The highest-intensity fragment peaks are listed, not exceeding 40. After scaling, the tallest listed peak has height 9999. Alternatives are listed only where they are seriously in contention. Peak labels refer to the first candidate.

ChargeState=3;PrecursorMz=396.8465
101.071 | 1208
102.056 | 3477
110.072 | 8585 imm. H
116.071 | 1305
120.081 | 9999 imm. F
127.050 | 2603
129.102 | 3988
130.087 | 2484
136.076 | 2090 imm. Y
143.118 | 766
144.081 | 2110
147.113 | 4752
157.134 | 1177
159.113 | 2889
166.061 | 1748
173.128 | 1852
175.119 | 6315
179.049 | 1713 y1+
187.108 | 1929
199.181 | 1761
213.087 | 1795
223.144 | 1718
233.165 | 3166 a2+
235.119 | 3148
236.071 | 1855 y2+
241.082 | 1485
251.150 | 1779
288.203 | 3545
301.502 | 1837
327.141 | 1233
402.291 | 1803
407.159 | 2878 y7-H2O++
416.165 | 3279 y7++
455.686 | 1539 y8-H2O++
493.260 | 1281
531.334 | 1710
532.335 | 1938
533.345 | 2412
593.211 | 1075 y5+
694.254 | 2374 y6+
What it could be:
1. IFPHTYGHGC(cam) (0.99)
PTMs: carbamidomethylation on C10
Theoretical neutral mass: 1187.5182 Da
Cleavages seen: 5 of 9
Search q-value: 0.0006
Protein: FAST kinase domains 3 (FASTKD3, A0A8V0X105)
Location: 662-671
Species: Gallus gallus
Neutral mass: 1187.518 Da

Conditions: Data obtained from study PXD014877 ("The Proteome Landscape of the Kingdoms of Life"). Recorded for this sample: organism: Gallus gallus; fraction: high-pH fraction 7. The peptides come from proteins digested with trypsin. Data were collected with HCD fragmentation on Q Exactive.